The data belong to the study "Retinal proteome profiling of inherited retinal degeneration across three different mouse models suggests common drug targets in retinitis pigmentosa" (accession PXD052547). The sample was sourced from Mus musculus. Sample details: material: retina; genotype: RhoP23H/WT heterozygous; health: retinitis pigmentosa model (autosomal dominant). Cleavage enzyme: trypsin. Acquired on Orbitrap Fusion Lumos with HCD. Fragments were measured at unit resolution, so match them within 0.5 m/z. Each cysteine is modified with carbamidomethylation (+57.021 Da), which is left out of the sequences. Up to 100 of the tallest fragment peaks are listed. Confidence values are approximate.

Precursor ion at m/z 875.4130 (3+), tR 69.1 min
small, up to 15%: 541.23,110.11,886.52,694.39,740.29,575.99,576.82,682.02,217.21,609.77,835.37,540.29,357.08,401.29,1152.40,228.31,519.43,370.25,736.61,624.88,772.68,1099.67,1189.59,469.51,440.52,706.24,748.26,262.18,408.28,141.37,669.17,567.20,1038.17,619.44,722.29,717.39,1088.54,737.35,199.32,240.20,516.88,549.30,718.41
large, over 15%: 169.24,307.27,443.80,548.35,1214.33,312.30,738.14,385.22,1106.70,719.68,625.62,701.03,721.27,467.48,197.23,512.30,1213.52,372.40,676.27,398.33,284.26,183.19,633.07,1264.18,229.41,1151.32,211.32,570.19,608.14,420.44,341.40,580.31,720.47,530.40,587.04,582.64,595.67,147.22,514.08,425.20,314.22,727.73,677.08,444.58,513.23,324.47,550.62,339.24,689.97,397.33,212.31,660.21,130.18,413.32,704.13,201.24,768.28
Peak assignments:
147.22 → y(1) +K
307.27 → y(2) +C
420.44 → y(3) +I
548.35 → y(4) +Q
676.27 → y(5) +Q
886.52 → y(7) +PL
443.80 → y(7)^2
1088.54 → y(9) +SD
1189.59 → y(10) +T
625.62 → b(12)^2
130.18 → y(1)-NH3
201.24 → a(2)
314.22 → a(3)
110.11 → immonium H
549.30 → y(4) isotope
Interpretation: DIIEHLN(+0.98)MAGGPADTSDPLQQICK
Chance of being right: 35%
Other possibilities: DIIEHLNMAGGPADTSDPLQQICK picked at isotope +1 [5%]
The extra dalton could be deamidation or an isotope peak.
Observed mass: 2623.217 Da